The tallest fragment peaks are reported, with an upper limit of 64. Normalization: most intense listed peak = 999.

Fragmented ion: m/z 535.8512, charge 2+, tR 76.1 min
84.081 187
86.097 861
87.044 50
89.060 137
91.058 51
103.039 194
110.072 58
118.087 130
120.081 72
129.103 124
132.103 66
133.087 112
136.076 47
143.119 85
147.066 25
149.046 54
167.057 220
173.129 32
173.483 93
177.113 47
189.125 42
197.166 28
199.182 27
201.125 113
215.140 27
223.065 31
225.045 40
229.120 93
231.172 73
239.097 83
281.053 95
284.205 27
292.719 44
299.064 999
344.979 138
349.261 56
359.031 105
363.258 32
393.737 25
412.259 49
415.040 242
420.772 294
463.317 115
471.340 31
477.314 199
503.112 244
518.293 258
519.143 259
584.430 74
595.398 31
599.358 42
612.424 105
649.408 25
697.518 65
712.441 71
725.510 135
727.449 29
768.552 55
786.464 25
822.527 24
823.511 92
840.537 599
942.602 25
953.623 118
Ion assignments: imm. K-NH3 (84.08), imm. L/I (86.10), y1 (118.09), y2 (231.17), b6(2+) (363.26), b7-NH3(2+) (412.26), b7(2+) (420.77), b8(2+) (477.31), a5 (584.43), b5-NH3 (595.40), b5 (612.42), a6 (697.52), b6 (725.51), b7-H2O (822.53), b7-NH3 (823.51), b7 (840.54), y8 (942.60), b8 (953.62)
Suggested sequence: KLRTLIDLV (0.99)
Chemical formula: C49H91N13O13; Monoisotopic mass: 1069.6859 Da; Precursor error: +1.8 ppm; Matched intensity: 39%; Backbone bonds with an ion: 5 of 8; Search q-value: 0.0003; From protein: Zinc finger E-box-binding homeobox 2 (ZEB2, O60315); Organism: Homo sapiens; Measured neutral mass: 1069.688 Da

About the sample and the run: Species sampled: Homo sapiens. Experimental condition: run type: fraction series; strain: SK-N-MC expressing HLA-A*02:01; material: cells; health: Ewing sarcoma; treatment: interferon gamma; dose: 100 IU/mL; time: 24 h; extract: HLA class I peptides (bb7.2 immunoprecipitation); fraction: 2. The peptides were measured without protease digestion. Mass spectrometer: Orbitrap Fusion. Fragmentation method: HCD.